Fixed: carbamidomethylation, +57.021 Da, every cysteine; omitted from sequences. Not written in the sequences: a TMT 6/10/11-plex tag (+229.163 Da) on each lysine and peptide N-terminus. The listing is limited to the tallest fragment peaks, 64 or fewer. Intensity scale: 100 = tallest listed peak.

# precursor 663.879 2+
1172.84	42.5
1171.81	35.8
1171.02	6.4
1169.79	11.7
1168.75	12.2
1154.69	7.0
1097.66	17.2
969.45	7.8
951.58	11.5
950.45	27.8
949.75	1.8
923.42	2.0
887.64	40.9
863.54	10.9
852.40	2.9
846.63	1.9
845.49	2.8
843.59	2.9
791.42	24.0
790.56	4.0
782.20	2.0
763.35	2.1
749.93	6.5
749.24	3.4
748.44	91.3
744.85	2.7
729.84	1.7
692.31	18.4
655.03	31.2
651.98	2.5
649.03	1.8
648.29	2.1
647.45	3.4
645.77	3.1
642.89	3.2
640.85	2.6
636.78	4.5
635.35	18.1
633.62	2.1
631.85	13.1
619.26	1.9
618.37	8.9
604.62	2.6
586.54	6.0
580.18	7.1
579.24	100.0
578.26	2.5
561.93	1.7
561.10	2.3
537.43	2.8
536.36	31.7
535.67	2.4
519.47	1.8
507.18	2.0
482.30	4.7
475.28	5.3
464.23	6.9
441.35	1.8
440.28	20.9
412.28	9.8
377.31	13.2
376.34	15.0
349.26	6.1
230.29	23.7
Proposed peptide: FSN[Deamidated]LVCK
Confidence: confident, 99%
Mods: deamidation on N3
Chemical formula: C54[13C]8H101N11[15N]2O16S
Calculated monoisotopic mass: 1325.7419 Da
Explained intensity: 55%
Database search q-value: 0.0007
From protein: 40S ribosomal protein S18 (PAPYR_10026, A0ABQ8U6V7)
Position in protein: 96-102
Organism: Paratrimastix pyriformis
Measured neutral mass: 1325.743 Da
Ion assignments:
m/z 579.24: b3
m/z 748.44: y4
m/z 536.36: y2
m/z 655.03: p-H2O^2+
m/z 950.45: y6
m/z 791.42: b5
m/z 692.31: b4
m/z 635.35: y3
m/z 376.34: y1
m/z 951.58: y6 isotope
m/z 863.54: y5
m/z 618.37: y3-NH3
m/z 580.18: b3 isotope
m/z 464.23: b2
m/z 349.26: a1
m/z 749.24: y4 isotope
m/z 537.43: y2 isotope
m/z 845.49: y5-H2O
m/z 619.26: y3-NH3 isotope
m/z 846.63: y5-H2O isotope

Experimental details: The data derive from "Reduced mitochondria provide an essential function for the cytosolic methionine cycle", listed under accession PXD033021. Sample organism: Paratrimastix pyriformis. Sample details: material: cells; tmt channels: differential centrifugation subcellular fractions (LOPIT). Digest: trypsin. MS instrument: Orbitrap Fusion | fragmentation: CID. Low-resolution MS/MS; allow 0.5 m/z on fragment masses.